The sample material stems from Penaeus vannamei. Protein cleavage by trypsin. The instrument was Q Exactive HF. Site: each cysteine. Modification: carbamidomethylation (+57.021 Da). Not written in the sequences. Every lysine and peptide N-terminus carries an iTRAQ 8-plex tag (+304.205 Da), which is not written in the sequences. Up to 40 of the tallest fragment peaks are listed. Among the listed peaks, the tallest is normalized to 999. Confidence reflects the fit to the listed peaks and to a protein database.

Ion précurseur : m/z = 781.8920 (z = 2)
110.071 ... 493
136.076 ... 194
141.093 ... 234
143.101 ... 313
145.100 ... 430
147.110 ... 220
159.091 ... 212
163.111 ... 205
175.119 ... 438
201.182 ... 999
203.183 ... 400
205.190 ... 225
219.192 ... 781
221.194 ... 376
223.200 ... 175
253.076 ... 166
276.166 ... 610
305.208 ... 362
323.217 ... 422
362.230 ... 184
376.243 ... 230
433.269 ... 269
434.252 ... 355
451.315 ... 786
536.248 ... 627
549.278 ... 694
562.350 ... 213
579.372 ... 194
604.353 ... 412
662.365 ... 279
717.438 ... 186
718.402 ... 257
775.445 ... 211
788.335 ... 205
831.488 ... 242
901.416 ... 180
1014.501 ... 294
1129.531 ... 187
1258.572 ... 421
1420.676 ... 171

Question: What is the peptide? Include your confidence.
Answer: EDILHDMETR, confident, 99%

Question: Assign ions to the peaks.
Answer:
Imm-H	110.071
y1	175.119
y2	276.166
b1	434.252
y4	536.248
b2	549.278
b3	662.365
b4	775.445
y6	788.335
y7	901.416
y8	1014.501
y9	1129.531

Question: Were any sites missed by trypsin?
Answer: None were missed.

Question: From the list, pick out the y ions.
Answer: y1, y2, y4, y6, y7, y8 and y9.